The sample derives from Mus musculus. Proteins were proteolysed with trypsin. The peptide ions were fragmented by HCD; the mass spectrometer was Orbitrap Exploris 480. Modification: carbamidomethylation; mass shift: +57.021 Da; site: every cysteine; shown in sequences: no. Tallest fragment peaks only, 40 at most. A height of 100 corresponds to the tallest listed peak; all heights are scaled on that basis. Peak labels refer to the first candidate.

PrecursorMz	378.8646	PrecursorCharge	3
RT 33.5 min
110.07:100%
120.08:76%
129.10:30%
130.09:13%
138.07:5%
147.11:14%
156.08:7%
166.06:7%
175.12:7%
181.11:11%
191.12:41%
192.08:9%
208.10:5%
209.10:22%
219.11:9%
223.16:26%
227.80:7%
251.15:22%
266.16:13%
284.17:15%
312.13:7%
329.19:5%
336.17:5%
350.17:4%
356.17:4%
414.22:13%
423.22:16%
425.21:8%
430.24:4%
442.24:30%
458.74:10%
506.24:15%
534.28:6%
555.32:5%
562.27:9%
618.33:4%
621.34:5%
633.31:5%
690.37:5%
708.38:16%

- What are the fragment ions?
  - y1, 147.11
- y2, 284.17
- y5, 621.34
- y6, 708.38
- y7²⁺, 423.22
- y8²⁺, 458.74
- b2, 219.11
- y1-H2O, 129.10
- y1-NH3, 130.09
- y2-H2O, 266.16
- y6-H2O, 690.37
- y7-H2O²⁺, 414.22
- a2, 191.12
- int(AH-CO), 181.11
- int(AH), 209.10
- int(HL-CO), 223.16
- int(HL), 251.15
- int(HSS), 312.13
- int(FAH), 356.17
- int(SSHL), 425.21
- Imm-H, 110.07
- Imm-F, 120.08

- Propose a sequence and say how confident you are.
  * AFAHSSHLHK, secure

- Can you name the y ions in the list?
  y1, y2, y5, y6, y7 and y8.

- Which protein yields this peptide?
  Novel KRAB box and zinc finger, C2H2 type domain containing protein (Gm14295, A2BG91), residues 475 to 484; it is shared, with other genes numbering 6.

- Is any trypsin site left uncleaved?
  Missed cleavages: none.